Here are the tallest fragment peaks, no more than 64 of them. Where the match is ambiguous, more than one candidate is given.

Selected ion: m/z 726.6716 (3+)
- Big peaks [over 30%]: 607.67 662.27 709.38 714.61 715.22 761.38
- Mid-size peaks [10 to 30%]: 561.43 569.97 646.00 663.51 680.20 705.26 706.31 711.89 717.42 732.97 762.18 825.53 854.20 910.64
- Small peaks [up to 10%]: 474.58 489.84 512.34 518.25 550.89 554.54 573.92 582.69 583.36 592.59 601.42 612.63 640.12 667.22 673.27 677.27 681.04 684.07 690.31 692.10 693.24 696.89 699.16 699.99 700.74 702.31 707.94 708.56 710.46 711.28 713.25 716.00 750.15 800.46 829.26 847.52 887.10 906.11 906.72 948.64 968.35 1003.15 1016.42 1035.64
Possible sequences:
- QDDLGKGGNEESTK[+57.0215]TGNAGSR (high, 85%)
Calculated mass: 2176.9945 Da
Backbone bonds with an ion: 11 of 20
From protein: Superoxide dismutase [Cu-Zn] (Sod1, P08228)
Location: 124-144
Marked peaks:
y_6: 561.43
y_7: 662.27
y_8: 847.52
y_9: 948.64
y_10: 1035.64
y_14++: 732.97
y_15++: 761.38
y_16++: 825.53
y_17++: 854.20
y_17+++: 569.97
y_18++: 910.64
y_18+++: 607.67
y_19++: 968.35
y_19+++: 646.00
b_7: 714.61

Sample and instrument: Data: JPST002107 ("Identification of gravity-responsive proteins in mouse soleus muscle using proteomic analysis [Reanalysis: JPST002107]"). Sample origin: Mus musculus. Peptides were generated by digestion with trypsin. MS instrument: LTQ Orbitrap Elite | fragmentation: CID. Fragment tolerance: 0.5 m/z.